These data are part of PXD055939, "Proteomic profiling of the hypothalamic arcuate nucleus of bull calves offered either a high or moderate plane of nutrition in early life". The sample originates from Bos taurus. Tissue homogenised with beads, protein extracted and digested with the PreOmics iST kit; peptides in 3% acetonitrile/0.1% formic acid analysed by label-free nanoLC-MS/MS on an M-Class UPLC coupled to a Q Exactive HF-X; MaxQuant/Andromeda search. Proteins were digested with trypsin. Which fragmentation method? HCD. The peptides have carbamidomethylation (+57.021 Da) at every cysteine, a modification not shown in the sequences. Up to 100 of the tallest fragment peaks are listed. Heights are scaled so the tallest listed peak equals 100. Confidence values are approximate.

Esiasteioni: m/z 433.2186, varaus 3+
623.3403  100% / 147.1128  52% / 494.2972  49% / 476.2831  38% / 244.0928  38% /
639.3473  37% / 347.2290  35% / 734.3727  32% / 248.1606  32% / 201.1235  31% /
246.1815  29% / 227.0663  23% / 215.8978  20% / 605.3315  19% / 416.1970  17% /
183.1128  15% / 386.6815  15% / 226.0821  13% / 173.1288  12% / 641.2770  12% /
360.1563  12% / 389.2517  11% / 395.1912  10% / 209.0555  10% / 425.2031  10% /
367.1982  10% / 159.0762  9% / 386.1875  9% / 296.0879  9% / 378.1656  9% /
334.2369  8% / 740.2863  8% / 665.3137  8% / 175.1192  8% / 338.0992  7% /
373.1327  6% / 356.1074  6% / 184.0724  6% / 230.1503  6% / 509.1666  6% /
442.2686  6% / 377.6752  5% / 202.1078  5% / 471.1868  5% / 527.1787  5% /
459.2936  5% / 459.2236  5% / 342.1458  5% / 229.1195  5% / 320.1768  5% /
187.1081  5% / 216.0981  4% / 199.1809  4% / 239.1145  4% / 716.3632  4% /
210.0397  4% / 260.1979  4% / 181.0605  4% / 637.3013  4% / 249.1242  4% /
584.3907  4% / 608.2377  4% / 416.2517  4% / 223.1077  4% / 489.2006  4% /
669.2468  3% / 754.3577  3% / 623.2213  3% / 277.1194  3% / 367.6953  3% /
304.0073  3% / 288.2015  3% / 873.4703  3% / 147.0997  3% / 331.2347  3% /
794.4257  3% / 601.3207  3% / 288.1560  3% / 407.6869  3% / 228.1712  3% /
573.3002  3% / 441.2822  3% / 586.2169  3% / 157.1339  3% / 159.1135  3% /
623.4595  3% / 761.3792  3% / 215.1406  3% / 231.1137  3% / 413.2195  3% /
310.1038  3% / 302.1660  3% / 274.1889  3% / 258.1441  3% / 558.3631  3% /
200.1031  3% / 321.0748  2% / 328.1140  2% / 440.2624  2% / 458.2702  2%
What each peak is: y1 = 147.11 | a2 = 159.08 | y4^2 = 230.15 | y2 = 260.20 | y3 = 331.23 | y4-18 = 441.28 | y4-17 = 442.27 | y4 = 459.29 | y5 = 558.36 | b6 = 669.25 | b7 = 740.29 | y8 = 873.47
Proposed peptide: DATHDEAVQALK, probability 90%
Modifications: none | Elemental formula: C54H88N16O21 | Theoretical neutral mass: 1296.6310 Da | Error: +2.3 ppm | Explained intensity: 10% | Bond coverage: 7 of 11 | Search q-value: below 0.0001 | Order not shown by the fragments: D1-H4, D5-E6